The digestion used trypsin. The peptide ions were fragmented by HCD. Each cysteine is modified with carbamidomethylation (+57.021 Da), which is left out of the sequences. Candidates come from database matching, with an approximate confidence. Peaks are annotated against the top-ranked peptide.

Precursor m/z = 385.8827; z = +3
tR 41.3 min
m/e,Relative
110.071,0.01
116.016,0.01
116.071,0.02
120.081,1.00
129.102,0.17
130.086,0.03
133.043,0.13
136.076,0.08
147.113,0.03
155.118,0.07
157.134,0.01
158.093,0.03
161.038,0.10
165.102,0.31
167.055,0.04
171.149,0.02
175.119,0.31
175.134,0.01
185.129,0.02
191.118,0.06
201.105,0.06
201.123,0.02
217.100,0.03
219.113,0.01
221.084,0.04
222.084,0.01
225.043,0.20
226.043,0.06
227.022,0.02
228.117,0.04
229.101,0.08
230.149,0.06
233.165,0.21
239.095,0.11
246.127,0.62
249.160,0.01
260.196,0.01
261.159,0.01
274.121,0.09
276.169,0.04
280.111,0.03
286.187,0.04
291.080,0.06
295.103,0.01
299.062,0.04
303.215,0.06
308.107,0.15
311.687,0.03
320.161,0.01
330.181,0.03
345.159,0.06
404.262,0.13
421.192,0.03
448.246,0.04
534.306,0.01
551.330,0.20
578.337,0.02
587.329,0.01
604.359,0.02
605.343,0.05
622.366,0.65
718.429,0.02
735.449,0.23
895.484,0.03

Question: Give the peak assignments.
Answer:
175.119: y1+ +R
303.215: y2+ +K
404.262: y3+ +T
551.330: y4+ +F
276.169: y4++
622.366: y5+ +A
311.687: y5++
735.449: y6+ +I
895.484: y7+ +C
448.246: y7++
261.159: b2+ +LF
421.192: b3+ +C
158.093: y1-NH3+
286.187: y2-NH3+
534.306: y4-NH3+
604.359: y5-H2O+
605.343: y5-NH3+
718.429: y6-NH3+
233.165: a2+
157.134: internal IA-CO
185.129: internal IA
191.118: internal AF-CO
219.113: internal AF
230.149: internal TK
246.127: internal CI-CO
274.121: internal CI
280.111: internal FC-CO
308.107: internal FC
320.161: internal AFT
345.159: internal CIA
120.081: immonium F
133.043: immonium C(cam)

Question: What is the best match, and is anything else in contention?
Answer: LFCIAFTKR - 99%